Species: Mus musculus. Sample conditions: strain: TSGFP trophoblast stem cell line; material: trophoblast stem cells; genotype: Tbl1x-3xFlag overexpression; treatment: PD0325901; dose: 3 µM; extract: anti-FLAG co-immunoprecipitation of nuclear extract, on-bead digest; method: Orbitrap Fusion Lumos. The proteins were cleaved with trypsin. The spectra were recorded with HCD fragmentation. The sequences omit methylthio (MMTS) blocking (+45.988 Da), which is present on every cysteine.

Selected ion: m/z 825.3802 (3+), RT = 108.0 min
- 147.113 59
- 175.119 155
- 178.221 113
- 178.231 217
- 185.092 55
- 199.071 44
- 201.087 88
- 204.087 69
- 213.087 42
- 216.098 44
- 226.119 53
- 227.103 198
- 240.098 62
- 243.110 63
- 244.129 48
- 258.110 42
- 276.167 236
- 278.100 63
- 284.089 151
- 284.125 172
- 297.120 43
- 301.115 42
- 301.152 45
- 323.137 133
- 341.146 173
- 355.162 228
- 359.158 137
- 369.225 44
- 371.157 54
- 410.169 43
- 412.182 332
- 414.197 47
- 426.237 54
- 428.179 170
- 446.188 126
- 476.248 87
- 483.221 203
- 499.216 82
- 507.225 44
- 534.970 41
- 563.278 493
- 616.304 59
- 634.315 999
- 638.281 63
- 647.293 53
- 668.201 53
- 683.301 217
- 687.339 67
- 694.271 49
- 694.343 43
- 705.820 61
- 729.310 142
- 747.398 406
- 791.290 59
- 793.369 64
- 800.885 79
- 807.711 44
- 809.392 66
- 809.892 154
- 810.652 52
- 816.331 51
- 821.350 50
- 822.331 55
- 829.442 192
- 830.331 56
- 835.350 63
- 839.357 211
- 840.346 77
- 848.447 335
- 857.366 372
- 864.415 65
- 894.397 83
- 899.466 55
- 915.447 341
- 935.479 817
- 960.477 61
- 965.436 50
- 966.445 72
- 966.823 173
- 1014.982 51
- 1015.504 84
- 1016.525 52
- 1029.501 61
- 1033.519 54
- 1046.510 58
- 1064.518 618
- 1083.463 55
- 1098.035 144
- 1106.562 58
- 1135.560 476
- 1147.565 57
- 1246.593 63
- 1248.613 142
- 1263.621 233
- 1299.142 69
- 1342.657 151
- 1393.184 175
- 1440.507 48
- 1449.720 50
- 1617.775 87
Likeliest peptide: ETQSPADQPEQQAESTLASAETR
Confidence: 0.99
Also possible: -
Modifications: none
Molecular formula: C99H160N30O44
Error: -0.7 ppm
Share of listed intensity explained: 67%
Bonds covered: 17 of 22
Measured neutral mass: 2473.119 Da
Order not shown by the fragments: E1-Q3, A6-D7, P9-E10, A20-E21
Fragment annotation: 175.12 -> y1, 276.17 -> y2, 476.25 -> y4, 563.28 -> y5, 634.32 -> y6, 747.40 -> y7, 848.45 -> y8, 935.48 -> y9, 1064.52 -> y10, 1135.56 -> y11, 1263.62 -> y12, 1617.78 -> y15, 809.39 -> y15^2+, 966.45 -> y18^2+, 1014.98 -> y19^2+, 359.16 -> b3, 446.19 -> b4, 729.31 -> b7, 857.37 -> b8, 1083.46 -> b10, 616.30 -> y6-H2O, 1046.51 -> y10-H2O, 1246.59 -> y12-NH3, 687.34 -> y13-H2O^2+, 800.89 -> y15-NH3^2+, 864.42 -> y16-H2O^2+, 213.09 -> b2-H2O, 341.15 -> b3-H2O, 428.18 -> b4-H2O, 839.36 -> b8-H2O, 840.35 -> b8-NH3, 185.09 -> SP internal, 201.09 -> AE internal, 216.10 -> QS internal, 226.12 -> QP internal, 227.10 -> PE internal, 240.10 -> EQ-H2O internal, 258.11 -> EQ internal, 284.13 -> PAD internal, 355.16 -> QPE internal, 371.16 -> SPAD internal, 412.18 -> PADQ internal, 414.20 -> TQSP internal, 483.22 -> QPEQ internal, 638.28 -> PADQPE internal, 683.30 -> PEQQAE internal